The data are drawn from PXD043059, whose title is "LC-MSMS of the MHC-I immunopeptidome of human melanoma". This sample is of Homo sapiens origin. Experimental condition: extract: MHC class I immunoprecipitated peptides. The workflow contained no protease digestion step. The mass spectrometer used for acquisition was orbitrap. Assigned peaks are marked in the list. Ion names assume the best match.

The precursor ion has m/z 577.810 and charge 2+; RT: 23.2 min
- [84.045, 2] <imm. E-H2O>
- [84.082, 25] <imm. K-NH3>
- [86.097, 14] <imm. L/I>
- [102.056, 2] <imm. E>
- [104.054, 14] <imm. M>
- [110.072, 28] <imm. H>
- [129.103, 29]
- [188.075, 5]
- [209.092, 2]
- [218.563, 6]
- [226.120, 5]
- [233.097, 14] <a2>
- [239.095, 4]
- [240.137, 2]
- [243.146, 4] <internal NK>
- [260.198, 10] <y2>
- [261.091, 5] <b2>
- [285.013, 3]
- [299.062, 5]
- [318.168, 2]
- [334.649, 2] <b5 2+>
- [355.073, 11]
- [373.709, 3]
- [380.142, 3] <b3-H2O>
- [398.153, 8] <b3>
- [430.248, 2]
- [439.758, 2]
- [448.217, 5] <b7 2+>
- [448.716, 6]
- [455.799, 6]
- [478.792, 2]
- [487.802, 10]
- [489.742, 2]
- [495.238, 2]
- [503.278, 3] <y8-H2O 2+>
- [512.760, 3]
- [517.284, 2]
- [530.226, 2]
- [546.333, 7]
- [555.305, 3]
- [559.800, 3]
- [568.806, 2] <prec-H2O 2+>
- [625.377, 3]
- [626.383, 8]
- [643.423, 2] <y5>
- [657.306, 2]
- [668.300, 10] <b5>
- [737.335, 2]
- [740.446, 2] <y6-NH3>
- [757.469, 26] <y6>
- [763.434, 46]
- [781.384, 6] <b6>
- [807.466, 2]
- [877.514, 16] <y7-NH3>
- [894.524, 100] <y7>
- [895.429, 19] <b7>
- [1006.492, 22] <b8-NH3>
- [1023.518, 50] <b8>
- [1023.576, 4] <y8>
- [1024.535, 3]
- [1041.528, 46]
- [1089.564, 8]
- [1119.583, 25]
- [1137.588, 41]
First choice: MEHNRINKI
Probability correct: 0.99
Close rivals: none in contention
Mods: none
Molecular formula: C48H83N17O14S
Theoretical neutral mass: 1153.6026 Da
Bond coverage: 8 of 8
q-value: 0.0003
Source protein: Leucine-rich repeat protein SHOC-2 (SHOC2, Q9UQ13)
Residues: 362-370